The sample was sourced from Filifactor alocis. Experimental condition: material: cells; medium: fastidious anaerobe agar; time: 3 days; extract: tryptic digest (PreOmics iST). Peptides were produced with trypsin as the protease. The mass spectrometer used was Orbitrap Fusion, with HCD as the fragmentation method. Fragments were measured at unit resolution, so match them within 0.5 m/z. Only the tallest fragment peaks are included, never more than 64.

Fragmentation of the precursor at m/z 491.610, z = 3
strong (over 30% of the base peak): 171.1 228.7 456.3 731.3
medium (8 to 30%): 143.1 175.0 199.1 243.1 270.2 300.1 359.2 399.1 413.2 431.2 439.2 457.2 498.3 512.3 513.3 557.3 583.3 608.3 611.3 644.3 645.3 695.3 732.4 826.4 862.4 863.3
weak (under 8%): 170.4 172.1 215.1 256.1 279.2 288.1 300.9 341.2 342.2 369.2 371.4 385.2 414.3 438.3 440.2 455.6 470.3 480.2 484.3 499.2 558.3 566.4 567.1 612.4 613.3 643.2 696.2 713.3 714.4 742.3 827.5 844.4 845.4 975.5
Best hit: VVGLEIMSSTPALR (0.99)
Matched intensity: 70%
Bonds covered: 12 of 13
Organism: Filifactor alocis
Matched peaks: a2 (171.1); y1 (175.0); b2 (199.1); y4^2 (228.7); b3 (256.1); y2-H2O or y5-H2O^2 (270.2); y5^2 (279.2); y2 (288.1); y3 (359.2); b4 (369.2); y4-H2O (438.3); y4-NH3 (439.2); y4-NH3 isotope (440.2); y4 (456.3); y4 isotope (457.2); a5 (470.3); b5-H2O (480.2); b5 (498.3); b5 isotope (499.2); y5 (557.3); y5 isotope (558.3); a6 (583.3); b6 (611.3); b6 isotope (612.4); y6 (644.3); y6 isotope (645.3); y7 (731.3); y7 isotope (732.4); b7 (742.3); y8-H2O (844.4); y8 (862.4); y8 isotope (863.3); y9 (975.5)